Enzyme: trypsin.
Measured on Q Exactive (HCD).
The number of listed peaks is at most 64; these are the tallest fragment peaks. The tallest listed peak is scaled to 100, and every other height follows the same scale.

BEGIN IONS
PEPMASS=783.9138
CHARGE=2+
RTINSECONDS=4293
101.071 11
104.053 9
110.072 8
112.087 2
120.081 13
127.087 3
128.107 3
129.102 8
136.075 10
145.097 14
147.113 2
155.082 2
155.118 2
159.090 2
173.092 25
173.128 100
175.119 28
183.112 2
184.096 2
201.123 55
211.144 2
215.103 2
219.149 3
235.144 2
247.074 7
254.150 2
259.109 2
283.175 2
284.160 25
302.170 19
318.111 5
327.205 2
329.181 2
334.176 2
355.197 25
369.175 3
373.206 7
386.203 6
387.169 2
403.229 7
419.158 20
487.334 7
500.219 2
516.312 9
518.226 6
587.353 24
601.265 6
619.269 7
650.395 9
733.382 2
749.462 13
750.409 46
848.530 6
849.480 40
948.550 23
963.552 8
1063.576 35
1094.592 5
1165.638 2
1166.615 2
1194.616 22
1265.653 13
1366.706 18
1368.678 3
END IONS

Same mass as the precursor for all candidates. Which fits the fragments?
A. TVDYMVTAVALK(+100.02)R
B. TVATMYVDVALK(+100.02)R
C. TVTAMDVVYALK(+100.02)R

Option: C; peptide: TVTAMDVVYALK(+100.02)R. Tally of matched b and y ions: 7 for A, 10 for B and 16 for C.

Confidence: good
Fragment annotation:
- y1, 175.119
- y2, 403.229
- y3, 516.312
- y4, 587.353
- y5, 750.409
- y6, 849.480
- y7, 948.550
- y8, 1063.576
- y9, 1194.616
- y10, 1265.653
- y11, 1366.706
- y12++, 733.382
- b2, 201.123
- b3, 302.170
- b4, 373.206
- b6, 619.269
- y2-NH3, 386.203
- b2-H2O, 183.112
- b3-H2O, 284.160
- b4-H2O, 355.197
- b6-H2O, 601.265
- a2, 173.128
- int. TA-CO, 145.097
- int. TA-H2O, 155.082
- int. TA, 173.092
- int. DV, 215.103
- int. MD, 247.074
- int. AMD, 318.111
- int. VYA, 334.176
- int. TAMD, 419.158
- imm. M, 104.053
- imm. R-NH3, 112.087
- imm. Y, 136.075